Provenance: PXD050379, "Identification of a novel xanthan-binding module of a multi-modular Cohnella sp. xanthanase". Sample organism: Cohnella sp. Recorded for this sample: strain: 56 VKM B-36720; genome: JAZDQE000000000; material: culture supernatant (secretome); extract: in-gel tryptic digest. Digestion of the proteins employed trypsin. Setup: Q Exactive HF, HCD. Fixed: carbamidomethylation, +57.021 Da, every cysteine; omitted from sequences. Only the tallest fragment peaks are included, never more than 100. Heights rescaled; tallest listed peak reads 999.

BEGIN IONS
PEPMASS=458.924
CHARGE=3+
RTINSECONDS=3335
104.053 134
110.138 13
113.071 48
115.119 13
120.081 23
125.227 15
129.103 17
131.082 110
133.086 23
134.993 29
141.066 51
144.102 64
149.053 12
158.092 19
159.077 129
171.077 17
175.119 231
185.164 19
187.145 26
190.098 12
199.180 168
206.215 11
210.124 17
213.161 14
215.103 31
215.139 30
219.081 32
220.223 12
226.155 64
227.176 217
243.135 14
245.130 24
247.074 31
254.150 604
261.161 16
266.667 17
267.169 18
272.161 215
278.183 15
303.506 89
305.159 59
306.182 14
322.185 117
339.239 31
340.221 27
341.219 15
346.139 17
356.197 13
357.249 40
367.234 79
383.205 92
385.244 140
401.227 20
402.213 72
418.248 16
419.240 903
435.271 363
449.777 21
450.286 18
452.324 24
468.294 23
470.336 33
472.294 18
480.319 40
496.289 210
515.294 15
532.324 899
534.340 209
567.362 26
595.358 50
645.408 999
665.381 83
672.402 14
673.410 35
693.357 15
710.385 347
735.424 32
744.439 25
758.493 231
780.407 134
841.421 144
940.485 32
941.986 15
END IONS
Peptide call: RPELVDMVIFR
Assignment confidence: very high
Mods: none
Monoisotopic mass: 1373.7489 Da
Share of listed intensity explained: 28%
Cleavages seen: 8 of 10
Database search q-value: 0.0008
Order not fixed by the main ion series: R1-E3
Fragment matches:
104.053 → imm M
120.081 → imm F
158.092 → y1-NH3
175.119 → y1
305.159 → y2-NH3
322.185 → y2
383.205 → b3
418.248 → y3-NH3
435.271 → y3
468.294 → a4
496.289 → b4
534.340 → y4
567.362 → a5
595.358 → b5
665.381 → y5
693.357 → b6-NH3
710.385 → b6
780.407 → y6
841.421 → b7
940.485 → b8